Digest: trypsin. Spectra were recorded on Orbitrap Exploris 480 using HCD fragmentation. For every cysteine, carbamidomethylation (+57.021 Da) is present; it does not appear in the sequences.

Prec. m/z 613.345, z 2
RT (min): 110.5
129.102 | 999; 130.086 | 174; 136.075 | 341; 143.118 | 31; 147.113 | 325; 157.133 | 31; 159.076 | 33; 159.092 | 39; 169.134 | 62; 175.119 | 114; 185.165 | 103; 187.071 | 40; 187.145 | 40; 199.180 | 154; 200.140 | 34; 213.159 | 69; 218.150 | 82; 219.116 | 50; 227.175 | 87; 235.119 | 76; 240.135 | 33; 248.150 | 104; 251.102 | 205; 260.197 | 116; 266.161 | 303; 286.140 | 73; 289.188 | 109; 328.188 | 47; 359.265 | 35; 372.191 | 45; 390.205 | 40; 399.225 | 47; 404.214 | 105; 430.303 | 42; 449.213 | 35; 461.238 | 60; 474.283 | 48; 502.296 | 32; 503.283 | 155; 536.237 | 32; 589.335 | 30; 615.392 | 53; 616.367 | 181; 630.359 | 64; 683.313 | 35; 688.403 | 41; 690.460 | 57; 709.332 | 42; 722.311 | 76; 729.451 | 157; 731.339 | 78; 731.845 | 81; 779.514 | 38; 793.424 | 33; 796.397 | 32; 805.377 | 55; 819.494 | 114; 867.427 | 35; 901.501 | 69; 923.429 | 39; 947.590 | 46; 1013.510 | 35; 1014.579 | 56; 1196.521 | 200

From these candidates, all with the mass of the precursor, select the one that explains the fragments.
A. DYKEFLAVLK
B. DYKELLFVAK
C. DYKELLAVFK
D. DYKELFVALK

Best fit: A
The b and y ions that match come to 11 for A, 7 for B, 6 for C and 9 for D.

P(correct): 99%
Identified fragments: 129.102 [y1-H2O], 130.086 [y1-NH3], 136.075 [immonium Y], 147.113 [y1], 251.102 [a2], 260.197 [y2], 359.265 [y3], 372.191 [int. EFL-H2O], 390.205 [int. EFL], 430.303 [y4], 461.238 [int. EFLA], 536.237 [b4], 683.313 [b5], 690.460 [y6], 796.397 [b6], 819.494 [y7], 867.427 [b7], 947.590 [y8]